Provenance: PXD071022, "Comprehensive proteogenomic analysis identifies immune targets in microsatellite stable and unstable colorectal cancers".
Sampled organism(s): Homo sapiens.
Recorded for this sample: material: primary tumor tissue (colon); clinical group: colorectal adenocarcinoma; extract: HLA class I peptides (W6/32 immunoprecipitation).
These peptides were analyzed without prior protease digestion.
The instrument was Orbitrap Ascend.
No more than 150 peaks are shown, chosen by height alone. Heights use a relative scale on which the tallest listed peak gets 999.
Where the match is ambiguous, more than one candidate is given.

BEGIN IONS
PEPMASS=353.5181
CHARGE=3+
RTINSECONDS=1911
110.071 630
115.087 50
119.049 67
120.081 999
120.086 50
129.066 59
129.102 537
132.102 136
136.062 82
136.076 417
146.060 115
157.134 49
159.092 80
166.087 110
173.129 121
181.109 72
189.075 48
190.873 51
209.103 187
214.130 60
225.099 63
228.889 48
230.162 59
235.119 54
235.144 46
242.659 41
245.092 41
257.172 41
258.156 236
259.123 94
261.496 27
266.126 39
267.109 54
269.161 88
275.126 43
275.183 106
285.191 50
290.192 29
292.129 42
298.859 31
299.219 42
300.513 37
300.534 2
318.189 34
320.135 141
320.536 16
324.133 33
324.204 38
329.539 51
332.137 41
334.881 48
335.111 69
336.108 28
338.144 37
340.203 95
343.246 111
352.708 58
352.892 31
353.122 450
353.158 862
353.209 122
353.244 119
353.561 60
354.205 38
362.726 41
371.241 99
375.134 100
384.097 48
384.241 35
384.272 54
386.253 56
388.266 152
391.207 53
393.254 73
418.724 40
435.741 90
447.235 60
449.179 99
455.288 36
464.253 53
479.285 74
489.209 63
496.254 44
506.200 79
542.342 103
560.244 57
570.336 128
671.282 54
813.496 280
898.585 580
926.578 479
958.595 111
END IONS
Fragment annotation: 166.087 y1 +F | 489.209 y4 +HEG | 560.244 y5 +A | 258.156 b2 +RT | 371.241 b3 +I | 570.336 b5 +QA | 418.724 b7(2+) +HE | 447.235 b8(2+) +G | 671.282 y6-NH3 | 230.162 a2 | 343.246 a3 | 542.342 a5 | 320.135 internal AHE-H2O | 324.133 internal HEG | 338.144 internal AHE | 110.071 immonium H | 120.081 immonium F
Candidates: {"RTIQAHEGF": "secure, 99%"}
Mods: none
Molecular formula: C46H71N15O14
Monoisotopic mass: 1057.5305 Da
Mass error: +1.9 ppm
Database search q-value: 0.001
From protein: DDB1- and CUL4-associated factor 13 (DCAF13, Q9NV06)
Precursor neutral mass: 1057.532 Da
Residues whose order the peaks leave open: R1-T2, H6-E7